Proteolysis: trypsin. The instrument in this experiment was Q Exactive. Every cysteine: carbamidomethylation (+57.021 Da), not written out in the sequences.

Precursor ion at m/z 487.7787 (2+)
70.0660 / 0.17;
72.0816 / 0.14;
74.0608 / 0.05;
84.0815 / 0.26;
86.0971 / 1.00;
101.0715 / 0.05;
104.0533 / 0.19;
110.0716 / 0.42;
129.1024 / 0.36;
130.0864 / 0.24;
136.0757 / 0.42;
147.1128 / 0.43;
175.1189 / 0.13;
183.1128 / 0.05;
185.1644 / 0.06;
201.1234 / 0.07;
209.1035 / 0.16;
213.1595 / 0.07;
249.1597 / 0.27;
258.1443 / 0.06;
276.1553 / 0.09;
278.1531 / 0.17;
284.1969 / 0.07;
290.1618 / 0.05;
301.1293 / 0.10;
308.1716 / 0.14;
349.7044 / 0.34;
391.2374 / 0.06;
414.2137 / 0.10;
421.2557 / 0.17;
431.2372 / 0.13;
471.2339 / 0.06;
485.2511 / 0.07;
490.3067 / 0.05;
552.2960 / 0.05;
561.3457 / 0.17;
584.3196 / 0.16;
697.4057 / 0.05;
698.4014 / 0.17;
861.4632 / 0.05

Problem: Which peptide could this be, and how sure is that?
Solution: IYHAVIMK (99%)

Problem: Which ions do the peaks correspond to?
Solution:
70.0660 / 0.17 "?";
72.0816 / 0.14 "Imm-V";
74.0608 / 0.05 "?";
84.0815 / 0.26 "Imm-K-NH3";
86.0971 / 1.00 "Imm-L/I";
101.0715 / 0.05 "?";
104.0533 / 0.19 "Imm-M";
110.0716 / 0.42 "Imm-H";
129.1024 / 0.36 "y1-H2O";
130.0864 / 0.24 "y1-NH3";
136.0757 / 0.42 "Imm-Y";
147.1128 / 0.43 "y1";
175.1189 / 0.13 "?";
183.1128 / 0.05 "?";
185.1644 / 0.06 "int(VI-CO)";
201.1234 / 0.07 "?";
209.1035 / 0.16 "int(HA)";
213.1595 / 0.07 "int(VI)";
249.1597 / 0.27 "a2";
258.1443 / 0.06 "?";
276.1553 / 0.09 "?";
278.1531 / 0.17 "y2";
284.1969 / 0.07 "int(AVI)";
290.1618 / 0.05 "?";
301.1293 / 0.10 "int(YH)";
308.1716 / 0.14 "int(HAV)";
349.7044 / 0.34 "y6++";
391.2374 / 0.06 "y3";
414.2137 / 0.10 "b3";
421.2557 / 0.17 "int(HAVI)";
431.2372 / 0.13 "y7++";
471.2339 / 0.06 "int(YHAV)";
485.2511 / 0.07 "b4";
490.3067 / 0.05 "y4";
552.2960 / 0.05 "?";
561.3457 / 0.17 "y5";
584.3196 / 0.16 "b5";
697.4057 / 0.05 "b6";
698.4014 / 0.17 "y6";
861.4632 / 0.05 "y7"

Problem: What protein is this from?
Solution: CTP synthase (pyrG, Q1DDB7), residues 98 to 105.